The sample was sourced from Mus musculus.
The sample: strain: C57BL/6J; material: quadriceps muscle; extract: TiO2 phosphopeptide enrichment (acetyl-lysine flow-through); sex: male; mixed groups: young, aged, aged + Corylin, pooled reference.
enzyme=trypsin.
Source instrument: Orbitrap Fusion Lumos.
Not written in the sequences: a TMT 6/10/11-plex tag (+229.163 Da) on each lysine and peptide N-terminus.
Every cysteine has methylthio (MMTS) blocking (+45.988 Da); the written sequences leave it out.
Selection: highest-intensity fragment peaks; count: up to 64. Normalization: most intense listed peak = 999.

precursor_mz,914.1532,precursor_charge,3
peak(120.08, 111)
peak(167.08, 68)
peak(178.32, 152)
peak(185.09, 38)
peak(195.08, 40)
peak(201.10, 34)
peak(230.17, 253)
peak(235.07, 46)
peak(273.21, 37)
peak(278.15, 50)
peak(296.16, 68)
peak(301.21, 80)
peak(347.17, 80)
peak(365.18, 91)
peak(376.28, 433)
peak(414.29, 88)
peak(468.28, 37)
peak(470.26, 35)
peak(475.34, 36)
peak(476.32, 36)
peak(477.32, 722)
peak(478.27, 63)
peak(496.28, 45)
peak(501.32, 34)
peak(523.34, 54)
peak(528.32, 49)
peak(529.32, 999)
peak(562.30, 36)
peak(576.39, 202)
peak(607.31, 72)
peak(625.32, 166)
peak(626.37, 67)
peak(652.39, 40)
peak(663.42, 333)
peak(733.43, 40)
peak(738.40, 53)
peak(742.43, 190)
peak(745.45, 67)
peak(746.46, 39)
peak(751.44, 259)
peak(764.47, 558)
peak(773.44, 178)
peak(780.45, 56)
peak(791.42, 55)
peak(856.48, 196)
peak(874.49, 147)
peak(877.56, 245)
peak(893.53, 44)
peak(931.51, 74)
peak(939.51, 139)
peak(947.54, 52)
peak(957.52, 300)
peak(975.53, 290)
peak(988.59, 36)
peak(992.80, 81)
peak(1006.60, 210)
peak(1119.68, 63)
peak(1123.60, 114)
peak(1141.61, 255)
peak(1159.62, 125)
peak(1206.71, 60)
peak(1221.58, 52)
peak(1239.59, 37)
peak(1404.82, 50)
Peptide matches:
1. ALDPFTTPS[+79.9663]PPTSLEITSVTK [0.80]
2. ALDPFTT[+79.9663]PSPPTSLEITSVTK [0.10]
3. ALDPFTTPSPPT[+79.9663]SLEITSVTK [0.05]
The fragments leave the site open.
Source protein: Titin (Ttn, A2ASS6) | Protein's organism: Mus musculus | Observed mass: 2739.438 Da
Marked peaks for the first candidate:
y1: 376.28
y2: 477.32
y3: 576.39
y4: 663.42
y5: 764.47
y6: 877.56
y7: 1006.60
y8: 1119.68
y9: 1206.71
y11: 1404.82
y12 2+: 751.44
b1: 301.21
b2: 414.29
b3: 529.32
b4: 626.37
b5: 773.44
b6: 874.49
b7: 975.53
b9: 1239.59
y5-H2O: 746.46
y7-H2O: 988.59
y12-H2O 2+: 742.43
b6-H2O: 856.48
b7-H2O: 957.52
b9-H3PO4: 1141.61
b9-H2O: 1221.58
a1: 273.21
a3: 501.32
a5: 745.45
a7: 947.54
int PPT-H2O: 278.15
int PPT: 296.16
int PPTSL: 496.28
int PPTSLE: 625.32
imm. F: 120.08
tag ion: 230.17